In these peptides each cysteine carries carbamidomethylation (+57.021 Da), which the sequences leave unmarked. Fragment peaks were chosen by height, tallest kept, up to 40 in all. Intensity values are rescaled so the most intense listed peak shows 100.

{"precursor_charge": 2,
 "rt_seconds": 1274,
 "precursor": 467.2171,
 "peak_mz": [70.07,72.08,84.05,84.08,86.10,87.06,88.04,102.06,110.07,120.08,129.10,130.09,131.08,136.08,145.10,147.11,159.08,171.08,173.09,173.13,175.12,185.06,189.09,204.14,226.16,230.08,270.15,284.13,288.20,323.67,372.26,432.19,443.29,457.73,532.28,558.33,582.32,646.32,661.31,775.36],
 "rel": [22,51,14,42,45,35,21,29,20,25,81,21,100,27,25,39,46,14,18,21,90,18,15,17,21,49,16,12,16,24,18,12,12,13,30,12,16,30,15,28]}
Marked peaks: y1+ at 175.12; y2+ at 288.20; y4+ at 532.28; y5+ at 661.31; y6+ at 775.36; b2+ at 159.08; a2+ at 131.08; immonium E-H2O at 84.05; immonium L/I at 86.10; immonium N at 87.06; immonium D at 88.04; immonium E at 102.06
Leading candidate: SANEDEIR
ID confidence: 99%
Formula: C36H60N12O17 | Explained intensity: 40% | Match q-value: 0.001

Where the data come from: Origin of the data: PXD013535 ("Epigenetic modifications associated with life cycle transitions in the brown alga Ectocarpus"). Sampled organism(s): Ectocarpus siliculosus. Histones acid-extracted from isolated nuclei, TCA-precipitated, separated on 14% SDS-PAGE; bands excised and digested with trypsin/LysC (or chymotrypsin, ArgC, elastase); nanoLC-MS/MS on Q Exactive HF-X or TripleTOF 6600, Mascot search. Conditions of this sample: strain: Ec32; material: histones from isolated nuclei; extract: acid-extracted histones, SDS-PAGE gel band, protease digest. Protease for the digest: trypsin. Acquisition: HCD on Q Exactive HF-X.